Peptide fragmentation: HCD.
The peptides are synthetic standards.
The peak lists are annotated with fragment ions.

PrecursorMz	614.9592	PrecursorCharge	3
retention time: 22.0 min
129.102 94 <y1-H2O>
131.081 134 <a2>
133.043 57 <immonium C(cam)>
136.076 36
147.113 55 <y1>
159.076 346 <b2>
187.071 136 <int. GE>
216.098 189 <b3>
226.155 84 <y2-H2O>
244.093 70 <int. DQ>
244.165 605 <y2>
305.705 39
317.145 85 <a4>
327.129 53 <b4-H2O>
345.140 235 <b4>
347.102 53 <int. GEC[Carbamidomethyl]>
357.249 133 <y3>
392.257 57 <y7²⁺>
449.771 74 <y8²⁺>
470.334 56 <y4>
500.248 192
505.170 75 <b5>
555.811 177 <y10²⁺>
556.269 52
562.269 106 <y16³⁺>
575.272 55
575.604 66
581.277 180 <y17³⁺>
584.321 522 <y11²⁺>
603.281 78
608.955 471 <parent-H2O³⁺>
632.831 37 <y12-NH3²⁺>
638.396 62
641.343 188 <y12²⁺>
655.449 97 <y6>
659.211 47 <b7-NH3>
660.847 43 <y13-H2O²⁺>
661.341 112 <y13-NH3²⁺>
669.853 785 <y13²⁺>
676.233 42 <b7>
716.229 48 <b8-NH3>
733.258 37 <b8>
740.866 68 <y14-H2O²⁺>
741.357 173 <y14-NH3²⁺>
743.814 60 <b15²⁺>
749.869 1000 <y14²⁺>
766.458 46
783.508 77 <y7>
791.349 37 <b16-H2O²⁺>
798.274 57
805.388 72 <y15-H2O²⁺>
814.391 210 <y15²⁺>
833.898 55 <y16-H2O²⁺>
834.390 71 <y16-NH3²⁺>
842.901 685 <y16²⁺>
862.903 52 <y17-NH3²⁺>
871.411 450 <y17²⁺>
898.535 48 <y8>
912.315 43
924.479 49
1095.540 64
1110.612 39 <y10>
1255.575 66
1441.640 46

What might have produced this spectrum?
TGGEC[Carbamidomethyl]GNGPDDQGKILPK
How sure: confident, 99%
Other contenders: -